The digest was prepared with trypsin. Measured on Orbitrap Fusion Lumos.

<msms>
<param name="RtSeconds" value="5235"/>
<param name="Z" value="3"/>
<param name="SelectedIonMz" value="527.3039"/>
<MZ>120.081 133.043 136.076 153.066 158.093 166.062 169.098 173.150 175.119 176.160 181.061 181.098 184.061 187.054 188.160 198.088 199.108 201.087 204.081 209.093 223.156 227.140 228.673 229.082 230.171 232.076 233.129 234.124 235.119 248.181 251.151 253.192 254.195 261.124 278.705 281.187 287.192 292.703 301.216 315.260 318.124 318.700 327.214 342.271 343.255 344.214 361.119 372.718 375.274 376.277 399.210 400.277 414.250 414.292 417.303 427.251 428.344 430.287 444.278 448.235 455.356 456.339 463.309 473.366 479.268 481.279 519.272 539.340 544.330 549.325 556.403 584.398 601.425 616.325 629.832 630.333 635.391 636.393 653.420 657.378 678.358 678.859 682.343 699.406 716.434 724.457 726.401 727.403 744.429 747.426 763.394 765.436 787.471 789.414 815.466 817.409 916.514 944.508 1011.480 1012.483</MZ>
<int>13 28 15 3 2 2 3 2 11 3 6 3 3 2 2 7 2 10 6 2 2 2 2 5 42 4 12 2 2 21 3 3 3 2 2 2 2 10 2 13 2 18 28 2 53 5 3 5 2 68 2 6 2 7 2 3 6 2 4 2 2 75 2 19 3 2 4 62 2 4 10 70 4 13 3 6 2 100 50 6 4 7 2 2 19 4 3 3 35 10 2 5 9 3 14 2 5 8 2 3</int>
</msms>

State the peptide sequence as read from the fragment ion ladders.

The neutral mass is 1578.890 Da for the 3+ precursor at m/z 527.3039.

y ions read from the C-terminal end; the starting point is water plus a proton (19.018):
y1 376.277: +357.259 = K(+229.16)
y2 539.340: +163.063 = Y
y3 636.393: +97.053 = P
y4 765.436: +129.043 = E
Intact peptide (MH+) less the final y ion: 814.46 = residues left unassigned

b series read N-terminus first; origin at a proton (1.007):
b1 343.255: +342.248 = L/I with the terminal +229.16
b2 456.339: +113.084 = L/I
b3 584.398: +128.059 = Q
b4 744.429: +160.031 = C(+57.02)
b5 815.466: +71.037 = A
b6 944.508: +129.042 = E
From: last b ion; to: whole peptide (MH+ - H2O); difference: 617.38 = residues left unassigned

[TMT6plex]-LLQC[Carbamidomethyl]AEPYK[TMT6plex] matches; calculated mass 1578.885 Da. The mass differences alone cannot distinguish L from I.

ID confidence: firm, 99%
Labelled peaks: 133.043 [C(cam) immonium]; 136.076 [Y immonium]; 201.087 [internal AE]; 204.081 [internal C[Carbamidomethyl]A-CO]; 230.171 [tag ion]; 232.076 [internal C[Carbamidomethyl]A]; 233.129 [internal PY-CO]; 261.124 [internal PY]; 315.260 [a1]; 318.700 [y3++]; 343.255 [b1]; 361.119 [internal C[Carbamidomethyl]AE]; 376.277 [y1]; 428.344 [a2]; 456.339 [b2]; 539.340 [y2]; 556.403 [a3]; 584.398 [b3]; 636.393 [y3]; 716.434 [a4]; 727.403 [b4-NH3]; 744.429 [b4]; 747.426 [y4-H2O]; 765.436 [y4]; 787.471 [a5]; 815.466 [b5]; 916.514 [a6]; 944.508 [b6]